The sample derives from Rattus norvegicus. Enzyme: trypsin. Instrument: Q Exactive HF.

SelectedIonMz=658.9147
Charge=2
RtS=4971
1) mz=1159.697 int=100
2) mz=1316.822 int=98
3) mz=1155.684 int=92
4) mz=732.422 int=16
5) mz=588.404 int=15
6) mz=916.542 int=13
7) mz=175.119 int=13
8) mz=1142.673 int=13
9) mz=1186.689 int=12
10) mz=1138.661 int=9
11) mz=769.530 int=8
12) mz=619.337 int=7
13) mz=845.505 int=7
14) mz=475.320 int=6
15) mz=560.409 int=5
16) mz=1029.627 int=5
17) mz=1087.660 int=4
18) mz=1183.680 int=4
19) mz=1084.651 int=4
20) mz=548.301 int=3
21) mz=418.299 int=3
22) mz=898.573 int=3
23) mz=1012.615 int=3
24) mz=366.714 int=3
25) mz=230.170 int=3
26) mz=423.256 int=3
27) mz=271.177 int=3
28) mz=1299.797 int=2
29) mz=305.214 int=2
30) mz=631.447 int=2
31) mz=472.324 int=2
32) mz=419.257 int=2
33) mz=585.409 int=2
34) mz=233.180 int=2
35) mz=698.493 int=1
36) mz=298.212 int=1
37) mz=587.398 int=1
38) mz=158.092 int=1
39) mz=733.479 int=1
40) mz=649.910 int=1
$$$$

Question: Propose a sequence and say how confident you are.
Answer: (+304.21)-NEALIALLR (prob. 99%)

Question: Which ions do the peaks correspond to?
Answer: 158.092 (y1-17), 175.119 (y1), 271.177 (y2-17), 305.214 (intact tag), 419.257 (b1), 472.324 (y4), 548.301 (b2), 585.409 (y5), 619.337 (b3), 649.910 (precursor-18^2), 698.493 (y6), 732.422 (b4), 769.530 (y7), 845.505 (b5), 898.573 (y8), 916.542 (b6), 1029.627 (b7), 1316.822 (precursor)

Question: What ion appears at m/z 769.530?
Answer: What appears at m/z 769.530 is y7, namely the last 7 residues (ALIALLR), charge 1+.

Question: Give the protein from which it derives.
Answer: Lymphocyte cytosolic protein 1 (Lcp1, A0A8I6G984), residues 337 to 345 (other genes whose proteins hold it: 1).

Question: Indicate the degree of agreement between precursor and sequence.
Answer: By calculation the m/z is 658.9147, which means an error of 0.0 ppm.

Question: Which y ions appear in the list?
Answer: y1, y4, y5, y6, y7 and y8.